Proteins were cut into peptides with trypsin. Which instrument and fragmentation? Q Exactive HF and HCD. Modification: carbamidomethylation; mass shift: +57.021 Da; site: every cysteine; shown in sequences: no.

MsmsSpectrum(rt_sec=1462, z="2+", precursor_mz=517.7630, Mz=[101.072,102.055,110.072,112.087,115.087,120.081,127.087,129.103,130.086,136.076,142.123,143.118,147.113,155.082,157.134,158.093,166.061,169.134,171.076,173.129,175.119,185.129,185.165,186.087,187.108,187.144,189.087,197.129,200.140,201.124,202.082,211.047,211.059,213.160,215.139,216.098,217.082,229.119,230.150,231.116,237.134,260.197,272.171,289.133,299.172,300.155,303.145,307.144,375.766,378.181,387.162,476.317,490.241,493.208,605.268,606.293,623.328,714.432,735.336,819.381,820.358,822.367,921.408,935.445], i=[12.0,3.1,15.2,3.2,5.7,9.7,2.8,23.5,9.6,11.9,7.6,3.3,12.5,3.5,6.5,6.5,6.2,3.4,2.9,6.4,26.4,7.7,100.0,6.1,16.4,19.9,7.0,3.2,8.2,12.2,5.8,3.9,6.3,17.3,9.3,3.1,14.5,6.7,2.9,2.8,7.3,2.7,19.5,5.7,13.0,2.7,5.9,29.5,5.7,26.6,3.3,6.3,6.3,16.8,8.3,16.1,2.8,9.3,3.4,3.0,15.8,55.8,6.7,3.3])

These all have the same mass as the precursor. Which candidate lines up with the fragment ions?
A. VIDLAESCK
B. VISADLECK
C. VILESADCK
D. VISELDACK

D, sequence VISELDACK. b and y ions matched: 5 for A, 6 for B, 6 for C and 9 for D.

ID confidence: 99%
Peak annotations:
y(1): 147.113
y(2): 307.144
y(3): 378.181
y(4): 493.208
y(5): 606.293
y(6): 735.336
y(7): 822.367
y(8): 935.445
b(2): 213.160
y(1)-H2O: 129.103
y(1)-NH3: 130.086
y(2)-H2O: 289.133
a(2): 185.165
int(IS-CO): 173.129
int(SE-CO): 189.087
int(IS): 201.124
int(SE): 217.082
int(LD): 229.119
int(LDA): 300.155
imm E: 102.055